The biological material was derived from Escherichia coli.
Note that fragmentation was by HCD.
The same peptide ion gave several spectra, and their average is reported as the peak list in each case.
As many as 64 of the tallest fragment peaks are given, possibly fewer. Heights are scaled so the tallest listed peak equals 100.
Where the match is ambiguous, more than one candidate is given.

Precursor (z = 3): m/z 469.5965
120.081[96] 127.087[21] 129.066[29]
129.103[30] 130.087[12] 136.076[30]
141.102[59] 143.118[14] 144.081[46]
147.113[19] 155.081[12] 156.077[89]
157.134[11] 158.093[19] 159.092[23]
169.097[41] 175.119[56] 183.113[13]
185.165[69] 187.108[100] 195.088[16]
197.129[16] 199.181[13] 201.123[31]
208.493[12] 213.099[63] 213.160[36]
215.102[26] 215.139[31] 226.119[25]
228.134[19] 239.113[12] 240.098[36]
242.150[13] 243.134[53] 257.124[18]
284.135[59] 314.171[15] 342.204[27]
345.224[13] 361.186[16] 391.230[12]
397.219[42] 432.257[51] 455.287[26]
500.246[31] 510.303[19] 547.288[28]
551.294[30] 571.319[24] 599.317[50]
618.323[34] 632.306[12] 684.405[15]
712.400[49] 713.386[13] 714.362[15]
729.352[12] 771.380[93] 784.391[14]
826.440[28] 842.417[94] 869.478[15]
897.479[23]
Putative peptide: IDRDVINALIAGH, probability 99%
Formula: C61H103N19O19
Explained intensity: 27%
Bond coverage: 9 of 12
Protein: 1,4-alpha-glucan branching enzyme GlgB (glgB, P07762)
Residues: 5-17
Protein's organism: Escherichia coli
Order taken from the database: I1-D4
Annotation:
120.081[96](unknown) 127.087[21](unknown) 129.066[29](unknown)
129.103[30](unknown) 130.087[12](unknown) 136.076[30](unknown)
141.102[59](unknown) 143.118[14](unknown) 144.081[46](unknown)
147.113[19](unknown) 155.081[12](unknown) 156.077[89](y1)
157.134[11](unknown) 158.093[19](unknown) 159.092[23](unknown)
169.097[41](unknown) 175.119[56](unknown) 183.113[13](unknown)
185.165[69](unknown) 187.108[100](unknown) 195.088[16](y2-H2O)
197.129[16](unknown) 199.181[13](unknown) 201.123[31](a2)
208.493[12](unknown) 213.099[63](y2) 213.160[36](unknown)
215.102[26](unknown) 215.139[31](unknown) 226.119[25](unknown)
228.134[19](unknown) 239.113[12](unknown) 240.098[36](unknown)
242.150[13](IAG internal) 243.134[53](unknown) 257.124[18](unknown)
284.135[59](y3) 314.171[15](unknown) 342.204[27](unknown)
345.224[13](unknown) 361.186[16](unknown) 391.230[12](unknown)
397.219[42](y4) 432.257[51](unknown) 455.287[26](unknown)
500.246[31](b4) 510.303[19](y5) 547.288[28](unknown)
551.294[30](unknown) 571.319[24](a5) 599.317[50](b5)
618.323[34](unknown) 632.306[12](unknown) 684.405[15](a6)
712.400[49](b6) 713.386[13](unknown) 714.362[15](unknown)
729.352[12](unknown) 771.380[93](unknown) 784.391[14](unknown)
826.440[28](b7) 842.417[94](unknown) 869.478[15](a8)
897.479[23](b8)